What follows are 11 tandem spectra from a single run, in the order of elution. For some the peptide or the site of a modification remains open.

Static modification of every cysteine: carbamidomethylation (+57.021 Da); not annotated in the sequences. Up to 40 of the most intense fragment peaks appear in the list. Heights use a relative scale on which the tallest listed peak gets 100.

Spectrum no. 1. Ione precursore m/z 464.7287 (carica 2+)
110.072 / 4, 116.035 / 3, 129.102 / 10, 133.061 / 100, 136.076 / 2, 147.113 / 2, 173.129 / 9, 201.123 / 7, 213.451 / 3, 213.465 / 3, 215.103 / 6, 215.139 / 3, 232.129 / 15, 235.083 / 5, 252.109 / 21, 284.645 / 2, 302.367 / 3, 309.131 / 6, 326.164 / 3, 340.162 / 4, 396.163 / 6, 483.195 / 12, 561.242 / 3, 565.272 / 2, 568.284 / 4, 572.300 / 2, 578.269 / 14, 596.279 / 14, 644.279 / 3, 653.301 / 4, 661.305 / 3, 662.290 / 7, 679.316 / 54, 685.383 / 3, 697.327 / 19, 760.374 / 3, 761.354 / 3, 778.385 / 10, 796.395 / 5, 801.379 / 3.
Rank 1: NHGSSITVN
Posterior probability: 99%
Also possible: none
Chemical formula: C37H61N13O15
Intensity explained: 84%
Bond coverage: 7 of 8
Protein: Lpg1974 family pore-forming outer membrane protein (O6C86_10850, A0AAP3HGA8)
Protein positions: 102-110
Species: Legionella pneumophila
Specificity: one end was not made by the enzyme
Residues whose order the peaks leave open: N1-H2
Identified fragments:
m/z 110.072: immonium H
m/z 116.035: y1-NH3
m/z 133.061: y1
m/z 173.129: internal-SI-CO
m/z 201.123: internal-SI
m/z 215.103: y2-NH3
m/z 215.139: internal-IT
m/z 232.129: y2
m/z 235.083: b2-NH3
m/z 252.109: b2
m/z 309.131: b3
m/z 340.162: b7-H2O^2
m/z 396.163: b4
m/z 483.195: b5
m/z 568.284: a6
m/z 578.269: b6-H2O
m/z 596.279: b6
m/z 679.316: b7-H2O
m/z 697.327: b7
m/z 778.385: b8-H2O
m/z 796.395: b8

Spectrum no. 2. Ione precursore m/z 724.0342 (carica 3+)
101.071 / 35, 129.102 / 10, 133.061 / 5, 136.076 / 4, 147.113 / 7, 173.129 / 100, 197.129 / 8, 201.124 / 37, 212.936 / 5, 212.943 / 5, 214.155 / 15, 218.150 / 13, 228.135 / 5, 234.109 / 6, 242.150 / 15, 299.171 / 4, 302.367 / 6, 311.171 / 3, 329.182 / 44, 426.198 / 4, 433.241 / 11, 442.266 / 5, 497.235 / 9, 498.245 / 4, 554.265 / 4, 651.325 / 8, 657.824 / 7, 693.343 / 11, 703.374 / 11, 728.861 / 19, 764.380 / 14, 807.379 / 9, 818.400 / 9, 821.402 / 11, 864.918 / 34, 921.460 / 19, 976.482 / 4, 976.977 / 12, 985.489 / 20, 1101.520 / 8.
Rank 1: TVQLSNAAAGRPADN[Deamidated]GNVSQAK
Posterior probability: 98%
Also possible: none
Chemical formula: C88H148N30O34
Intensity explained: 86%
Bond coverage: 14 of 21
Residues whose order the peaks leave open: T1-V2, G10-R11, P12-D14, G16-V18, S19-Q20
Identified fragments:
m/z 101.071: immonium Q
m/z 129.102: y1-H2O
m/z 147.113: y1
m/z 173.129: a2
m/z 201.124: b2
m/z 214.155: internal-QL-CO
m/z 218.150: y2
m/z 228.135: internal-VQ
m/z 242.150: internal-QL
m/z 311.171: b3-H2O
m/z 329.182: b3
m/z 433.241: y4
m/z 442.266: b4
m/z 657.824: y13^2
m/z 693.343: y14^2
m/z 703.374: y7
m/z 728.861: y15^2
m/z 764.380: y16^2
m/z 818.400: y8
m/z 821.402: y17^2
m/z 864.918: y18^2
m/z 921.460: y19^2
m/z 976.482: y20-H2O^2
m/z 976.977: b20^2
m/z 985.489: y20^2
m/z 1101.520: y11

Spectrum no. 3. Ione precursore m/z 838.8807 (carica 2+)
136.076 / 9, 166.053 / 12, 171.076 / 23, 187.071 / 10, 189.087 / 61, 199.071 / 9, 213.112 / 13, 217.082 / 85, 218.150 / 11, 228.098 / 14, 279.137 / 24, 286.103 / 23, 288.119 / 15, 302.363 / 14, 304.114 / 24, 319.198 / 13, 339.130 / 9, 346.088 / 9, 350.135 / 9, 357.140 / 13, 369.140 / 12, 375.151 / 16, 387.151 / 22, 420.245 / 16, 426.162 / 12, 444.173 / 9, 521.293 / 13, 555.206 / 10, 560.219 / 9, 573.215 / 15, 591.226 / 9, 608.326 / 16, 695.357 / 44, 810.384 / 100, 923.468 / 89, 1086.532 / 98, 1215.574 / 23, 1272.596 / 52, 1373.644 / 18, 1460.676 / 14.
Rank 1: SESTGEYLDSSTTTAK
Posterior probability: 99%
Also possible: none
Chemical formula: C68H109N17O32
Intensity explained: 83%
Bond coverage: 13 of 15
Specificity: one end was not made by the enzyme
Residues whose order the peaks leave open: S1-E2, A15-K16
Identified fragments:
m/z 136.076: immonium Y
m/z 187.071: internal-GE
m/z 189.087: a2
m/z 199.071: b2-H2O
m/z 217.082: b2
m/z 218.150: y2
m/z 286.103: b3-H2O
m/z 288.119: internal-TGE
m/z 304.114: b3
m/z 319.198: y3
m/z 350.135: internal-GEY
m/z 375.151: internal-ESTG
m/z 387.151: b4-H2O
m/z 420.245: y4
m/z 444.173: b5-H2O
m/z 521.293: y5
m/z 573.215: b6-H2O
m/z 591.226: b6
m/z 608.326: y6
m/z 695.357: y7
m/z 810.384: y8
m/z 923.468: y9
m/z 1086.532: y10
m/z 1215.574: y11
m/z 1272.596: y12
m/z 1373.644: y13
m/z 1460.676: y14

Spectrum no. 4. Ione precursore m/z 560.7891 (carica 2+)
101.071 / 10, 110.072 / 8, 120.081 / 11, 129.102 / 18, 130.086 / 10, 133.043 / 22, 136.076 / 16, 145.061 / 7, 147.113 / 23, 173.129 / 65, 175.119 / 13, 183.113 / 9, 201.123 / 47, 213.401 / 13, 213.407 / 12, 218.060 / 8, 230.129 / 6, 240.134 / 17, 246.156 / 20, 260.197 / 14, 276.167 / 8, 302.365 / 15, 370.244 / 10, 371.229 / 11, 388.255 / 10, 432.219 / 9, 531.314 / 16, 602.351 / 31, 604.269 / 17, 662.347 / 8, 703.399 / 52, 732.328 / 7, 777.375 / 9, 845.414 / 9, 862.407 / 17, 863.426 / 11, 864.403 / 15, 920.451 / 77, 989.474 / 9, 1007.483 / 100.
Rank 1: ISGCTAE[Methyl]QLK
Posterior probability: 90%
Also possible: none
Chemical formula: C46H81N13O17S
Intensity explained: 75%
Bond coverage: 9 of 9
Residues whose order the peaks leave open: none
Identified fragments:
m/z 101.071: immonium Q
m/z 129.102: y1-H2O
m/z 130.086: y1-NH3
m/z 133.043: immonium C(cam)
m/z 145.061: internal-SG
m/z 147.113: y1
m/z 173.129: a2
m/z 183.113: b2-H2O
m/z 201.123: b2
m/z 218.060: internal-GC
m/z 240.134: b3-H2O
m/z 260.197: y2
m/z 370.244: y3-H2O
m/z 371.229: y3-NH3
m/z 388.255: y3
m/z 432.219: y7^2
m/z 531.314: y4
m/z 602.351: y5
m/z 703.399: y6
m/z 845.414: y7-H2O
m/z 863.426: y7
m/z 920.451: y8
m/z 989.474: y9-H2O
m/z 1007.483: y9

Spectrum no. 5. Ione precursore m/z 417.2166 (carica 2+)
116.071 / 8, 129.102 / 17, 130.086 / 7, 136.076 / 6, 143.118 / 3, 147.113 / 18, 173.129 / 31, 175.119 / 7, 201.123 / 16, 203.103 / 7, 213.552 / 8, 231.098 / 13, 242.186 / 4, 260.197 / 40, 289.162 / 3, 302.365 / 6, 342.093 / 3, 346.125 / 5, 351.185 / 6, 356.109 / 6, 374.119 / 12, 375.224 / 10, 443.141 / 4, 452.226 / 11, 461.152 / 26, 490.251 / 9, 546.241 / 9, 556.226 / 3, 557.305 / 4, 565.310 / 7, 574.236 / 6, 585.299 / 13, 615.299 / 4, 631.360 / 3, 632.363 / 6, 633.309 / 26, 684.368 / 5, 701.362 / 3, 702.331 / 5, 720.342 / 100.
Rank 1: ISE[Methyl]DDIK
Posterior probability: 90%
Also possible: none
Chemical formula: C35H60N8O15
Intensity explained: 78%
Bond coverage: 6 of 6
Residues whose order the peaks leave open: none
Identified fragments:
m/z 129.102: y1-H2O
m/z 130.086: y1-NH3
m/z 147.113: y1
m/z 173.129: a2
m/z 201.123: b2
m/z 203.103: internal-SE[Methyl]-CO
m/z 231.098: internal-SE[Methyl]
m/z 242.186: y2-H2O
m/z 260.197: y2
m/z 346.125: internal-SE[Methyl]D
m/z 356.109: internal-E[Methyl]DD-H2O
m/z 374.119: internal-E[Methyl]DD
m/z 375.224: y3
m/z 461.152: internal-SE[Methyl]DD
m/z 490.251: y4
m/z 546.241: a5
m/z 556.226: b5-H2O
m/z 574.236: b5
m/z 615.299: y5-H2O
m/z 633.309: y5
m/z 702.331: y6-H2O
m/z 720.342: y6

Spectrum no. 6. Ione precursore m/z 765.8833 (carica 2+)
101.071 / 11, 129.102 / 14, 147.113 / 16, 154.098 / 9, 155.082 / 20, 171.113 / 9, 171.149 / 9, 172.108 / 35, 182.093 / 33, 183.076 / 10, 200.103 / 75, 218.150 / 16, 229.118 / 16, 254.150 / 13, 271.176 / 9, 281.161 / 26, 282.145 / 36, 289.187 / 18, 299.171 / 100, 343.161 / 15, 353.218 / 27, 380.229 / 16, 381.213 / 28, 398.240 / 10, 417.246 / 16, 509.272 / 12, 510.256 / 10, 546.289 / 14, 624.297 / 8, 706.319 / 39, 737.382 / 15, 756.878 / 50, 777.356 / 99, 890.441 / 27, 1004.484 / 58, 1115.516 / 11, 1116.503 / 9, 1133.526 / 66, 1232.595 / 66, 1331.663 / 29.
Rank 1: QAVVENIACEQAAK
Posterior probability: 99%
Also possible: none
Chemical formula: C63H107N19O23S
Intensity explained: 93%
Bond coverage: 12 of 13
Protein: ATP synthase gamma chain (atpG, Q5ZRA0)
Protein positions: 231-244
Species: Legionella pneumophila
Specificity: one end was not made by the enzyme
Residues whose order the peaks leave open: Q1-A2
Identified fragments:
m/z 101.071: a1
m/z 129.102: y1-H2O
m/z 147.113: y1
m/z 171.113: internal-AV
m/z 172.108: a2
m/z 182.093: b2-H2O
m/z 183.076: b2-NH3
m/z 200.103: b2
m/z 218.150: y2
m/z 229.118: internal-VE
m/z 271.176: a3
m/z 281.161: b3-H2O
m/z 282.145: b3-NH3
m/z 289.187: y3
m/z 299.171: b3
m/z 343.161: internal-VEN
m/z 380.229: b4-H2O
m/z 381.213: b4-NH3
m/z 398.240: b4
m/z 417.246: y4
m/z 509.272: b5-H2O
m/z 510.256: b5-NH3
m/z 546.289: y5
m/z 624.297: b6-NH3
m/z 706.319: y6
m/z 737.382: b7-NH3
m/z 756.878: prec-H2O^2
m/z 777.356: y7
m/z 890.441: y8
m/z 1004.484: y9
m/z 1115.516: y10-H2O
m/z 1116.503: y10-NH3
m/z 1133.526: y10
m/z 1232.595: y11
m/z 1331.663: y12

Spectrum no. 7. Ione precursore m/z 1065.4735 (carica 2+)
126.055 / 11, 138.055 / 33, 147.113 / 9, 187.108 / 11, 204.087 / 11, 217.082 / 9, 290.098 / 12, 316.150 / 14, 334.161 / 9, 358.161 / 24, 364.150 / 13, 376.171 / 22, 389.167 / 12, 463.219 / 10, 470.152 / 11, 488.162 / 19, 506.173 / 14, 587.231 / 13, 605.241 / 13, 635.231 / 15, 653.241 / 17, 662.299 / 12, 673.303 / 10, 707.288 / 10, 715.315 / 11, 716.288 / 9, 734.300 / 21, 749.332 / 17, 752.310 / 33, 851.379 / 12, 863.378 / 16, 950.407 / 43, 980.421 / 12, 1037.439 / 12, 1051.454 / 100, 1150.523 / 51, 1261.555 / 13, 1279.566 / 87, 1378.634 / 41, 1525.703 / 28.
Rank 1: VSSDSEFVEVTSNSNEE[Methyl]EK
Posterior probability: 30%
Also possible: VSSDSEFVEVTSNSNE[Methyl]EEK (30%); VSSDSEFVEVTSNSNEEE[Methyl]K (30%)
Localization is not certain.
Protein: Small ribosomal subunit protein uS2 (rpsB, Q5ZUS8)
Protein positions: 233-251
Species: Legionella pneumophila
Identified fragments (best match):
m/z 147.113: y1
m/z 187.108: b2
m/z 217.082: internal-SE
m/z 290.098: internal-SSD
m/z 364.150: internal-SEF
m/z 389.167: b4
m/z 463.219: internal-SEFV
m/z 587.231: b6-H2O
m/z 605.241: b6
m/z 662.299: y5
m/z 734.300: b7-H2O
m/z 749.332: y6
m/z 752.310: b7
m/z 851.379: b8
m/z 863.378: y7
m/z 950.407: y8
m/z 980.421: b9
m/z 1051.454: y9
m/z 1150.523: y10
m/z 1261.555: y11-H2O
m/z 1279.566: y11
m/z 1378.634: y12
m/z 1525.703: y13

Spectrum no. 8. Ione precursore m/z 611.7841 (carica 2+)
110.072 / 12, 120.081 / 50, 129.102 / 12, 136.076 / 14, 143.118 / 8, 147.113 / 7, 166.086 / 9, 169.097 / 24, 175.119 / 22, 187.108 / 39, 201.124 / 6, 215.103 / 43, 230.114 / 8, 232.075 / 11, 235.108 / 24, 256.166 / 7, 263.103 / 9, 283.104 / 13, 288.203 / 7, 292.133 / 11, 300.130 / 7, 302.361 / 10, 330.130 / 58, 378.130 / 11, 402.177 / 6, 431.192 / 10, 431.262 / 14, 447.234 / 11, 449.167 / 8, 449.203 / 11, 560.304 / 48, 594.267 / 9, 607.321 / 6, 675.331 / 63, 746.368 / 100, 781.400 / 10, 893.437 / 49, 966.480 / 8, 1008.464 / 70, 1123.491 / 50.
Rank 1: VDDFADEE[Methyl]LR
Posterior probability: 85%
Also possible: none
Chemical formula: C52H79N13O21
Intensity explained: 74%
Bond coverage: 9 of 9
Residues whose order the peaks leave open: none
Identified fragments:
m/z 120.081: immonium F
m/z 175.119: y1
m/z 187.108: a2
m/z 215.103: b2
m/z 235.108: internal-DF-CO
m/z 263.103: internal-DF
m/z 288.203: y2
m/z 330.130: b3
m/z 378.130: internal-DDF
m/z 431.262: y3
m/z 449.167: internal-DDFA
m/z 560.304: y4
m/z 675.331: y5
m/z 746.368: y6
m/z 893.437: y7
m/z 1008.464: y8
m/z 1123.491: y9

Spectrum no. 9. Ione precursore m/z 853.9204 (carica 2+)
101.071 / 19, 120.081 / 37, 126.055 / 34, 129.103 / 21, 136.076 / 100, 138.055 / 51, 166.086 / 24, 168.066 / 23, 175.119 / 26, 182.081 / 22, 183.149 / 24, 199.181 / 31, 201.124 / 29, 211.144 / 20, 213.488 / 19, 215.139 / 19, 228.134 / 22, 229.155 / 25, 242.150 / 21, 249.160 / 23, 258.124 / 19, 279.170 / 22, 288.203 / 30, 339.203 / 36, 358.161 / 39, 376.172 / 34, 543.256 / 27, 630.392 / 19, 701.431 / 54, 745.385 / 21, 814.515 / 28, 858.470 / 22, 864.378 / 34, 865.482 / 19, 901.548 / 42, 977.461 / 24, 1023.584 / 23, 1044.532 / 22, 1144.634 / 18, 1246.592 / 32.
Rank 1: LLSM[Oxidation]SDGELDINDIR
Posterior probability: 85%
Also possible: none
Chemical formula: C70H119N19O28S
Intensity explained: 16%
Bond coverage: 6 of 14
Specificity: one end was not made by the enzyme
Residues whose order the peaks leave open: L1-M4, S5-D6, G7-E8, D10-D13
Identified fragments:
m/z 175.119: y1
m/z 199.181: a2
m/z 288.203: y2
m/z 745.385: y6
m/z 858.470: y7
m/z 1044.532: y9
m/z 1246.592: y11

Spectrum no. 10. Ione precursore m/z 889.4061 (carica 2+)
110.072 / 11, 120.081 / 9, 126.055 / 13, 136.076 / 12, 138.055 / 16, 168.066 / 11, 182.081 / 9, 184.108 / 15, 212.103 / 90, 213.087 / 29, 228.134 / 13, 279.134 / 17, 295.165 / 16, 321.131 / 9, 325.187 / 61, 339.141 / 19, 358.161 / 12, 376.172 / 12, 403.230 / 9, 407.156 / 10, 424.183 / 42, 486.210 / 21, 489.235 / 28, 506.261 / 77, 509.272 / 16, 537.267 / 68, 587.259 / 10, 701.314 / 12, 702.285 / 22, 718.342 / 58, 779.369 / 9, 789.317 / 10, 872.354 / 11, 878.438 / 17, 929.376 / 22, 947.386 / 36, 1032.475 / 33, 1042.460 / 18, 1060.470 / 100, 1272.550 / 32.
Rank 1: NSHFTDSTGLPDPNLY
Posterior probability: 99%
Also possible: none
Chemical formula: C78H112N20O28
Intensity explained: 86%
Bond coverage: 10 of 15
Specificity: one end was not made by the enzyme
Residues whose order the peaks leave open: N1-H3, T8-G9, P11-D12, P13-N14
Identified fragments:
m/z 110.072: immonium H
m/z 120.081: immonium F
m/z 136.076: immonium Y
m/z 182.081: y1
m/z 184.108: internal-PN-CO
m/z 212.103: internal-PN
m/z 213.087: internal-PD
m/z 228.134: internal-NL
m/z 295.165: y2
m/z 321.131: b3-H2O
m/z 325.187: internal-PNL
m/z 339.141: b3
m/z 424.183: internal-PDPN
m/z 486.210: b4
m/z 489.235: y4-NH3
m/z 506.261: y4
m/z 537.267: internal-PDPNL
m/z 587.259: b5
m/z 701.314: y6-NH3
m/z 702.285: b6
m/z 718.342: y6
m/z 789.317: b7
m/z 872.354: b8-H2O
m/z 929.376: b9-H2O
m/z 947.386: b9
m/z 1032.475: a10
m/z 1042.460: b10-H2O
m/z 1060.470: b10
m/z 1272.550: b12

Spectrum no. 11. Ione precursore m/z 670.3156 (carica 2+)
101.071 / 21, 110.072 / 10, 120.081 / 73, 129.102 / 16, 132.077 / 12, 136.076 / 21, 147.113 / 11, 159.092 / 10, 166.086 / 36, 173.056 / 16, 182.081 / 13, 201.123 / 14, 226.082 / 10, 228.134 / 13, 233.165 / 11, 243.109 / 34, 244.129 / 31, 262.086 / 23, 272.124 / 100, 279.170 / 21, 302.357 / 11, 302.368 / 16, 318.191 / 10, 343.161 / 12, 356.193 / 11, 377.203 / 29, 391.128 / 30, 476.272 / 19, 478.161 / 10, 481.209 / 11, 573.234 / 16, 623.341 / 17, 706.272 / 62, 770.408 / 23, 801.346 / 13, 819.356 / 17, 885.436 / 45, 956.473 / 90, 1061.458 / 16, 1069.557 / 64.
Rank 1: M[Oxidation]NESIDINQIF
Posterior probability: 99%
Also possible: none
Chemical formula: C57H90N14O21S
Intensity explained: 35%
Bond coverage: 7 of 10
Protein: 3-hydroxyacyl-[acyl-carrier-protein] dehydratase FabZ (fabZ, Q5ZY62)
Protein positions: 1-11
Species: Legionella pneumophila
Specificity: one end was not made by the enzyme
Residues whose order the peaks leave open: M1-N2, I5-D6, N8-Q9
Identified fragments:
m/z 101.071: immonium Q
m/z 120.081: immonium F
m/z 166.086: y1
m/z 262.086: b2
m/z 279.170: y2
m/z 343.161: internal-DIN
m/z 356.193: internal-INQ
m/z 391.128: b3
m/z 478.161: b4
m/z 573.234: b5-H2O
m/z 706.272: b6
m/z 801.346: b7-H2O
m/z 819.356: b7
m/z 1061.458: b9

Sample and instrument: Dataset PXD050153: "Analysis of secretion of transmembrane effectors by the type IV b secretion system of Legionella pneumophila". Taxon: Legionella pneumophila. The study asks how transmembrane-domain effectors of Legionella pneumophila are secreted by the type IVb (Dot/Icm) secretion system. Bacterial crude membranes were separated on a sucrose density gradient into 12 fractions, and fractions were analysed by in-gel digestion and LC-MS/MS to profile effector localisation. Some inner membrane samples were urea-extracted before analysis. enzyme=trypsin. Mass spectrometer Q Exactive, fragmentation HCD.